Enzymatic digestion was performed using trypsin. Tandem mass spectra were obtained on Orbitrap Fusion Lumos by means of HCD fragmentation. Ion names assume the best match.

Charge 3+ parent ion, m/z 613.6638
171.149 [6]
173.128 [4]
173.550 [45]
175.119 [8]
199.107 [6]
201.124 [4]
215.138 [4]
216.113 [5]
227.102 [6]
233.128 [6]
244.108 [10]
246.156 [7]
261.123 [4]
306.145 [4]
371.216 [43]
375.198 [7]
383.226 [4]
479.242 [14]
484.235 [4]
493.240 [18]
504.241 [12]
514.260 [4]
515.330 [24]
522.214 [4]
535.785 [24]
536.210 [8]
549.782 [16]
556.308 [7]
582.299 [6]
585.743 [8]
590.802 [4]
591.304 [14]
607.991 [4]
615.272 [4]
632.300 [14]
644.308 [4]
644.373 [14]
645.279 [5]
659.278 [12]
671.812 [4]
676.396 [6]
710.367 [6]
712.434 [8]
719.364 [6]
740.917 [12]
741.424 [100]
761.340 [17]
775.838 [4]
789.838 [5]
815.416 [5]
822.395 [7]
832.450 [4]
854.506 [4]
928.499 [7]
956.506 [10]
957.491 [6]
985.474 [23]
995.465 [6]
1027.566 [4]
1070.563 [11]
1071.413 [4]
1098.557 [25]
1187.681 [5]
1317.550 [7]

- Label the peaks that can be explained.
  175.119 y1 | 246.156 y2 | 515.330 y5 | 644.373 y6 | 741.424 y7 | 371.216 y7++ | 854.506 y8 | 676.396 y12++ | 740.917 y13++ | 985.474 b8 | 493.240 b8++ | 1098.557 b9 | 549.782 b9++ | 484.235 b8-H2O++ | 1070.563 a9 | 607.991 prec-NH3+++ | 199.107 int. PE-CO | 227.102 int. PE

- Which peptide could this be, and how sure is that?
  DDKERPPFIPEGVIAR (confidence 99%)

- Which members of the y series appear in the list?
  y1, y2, y5, y6, y7, y8, y12 and y13.

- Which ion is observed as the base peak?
  The ion observed at m/z 741.424 is y7. It represents the last 7 residues (PEGVIAR), charge 1+.

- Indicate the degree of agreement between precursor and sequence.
  The computed m/z is 613.6635; the error is therefore +0.5 ppm.

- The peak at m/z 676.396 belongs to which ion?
  m/z 676.396, ion y12++, the last 12 residues (RPPFIPEGVIAR), charge 2+.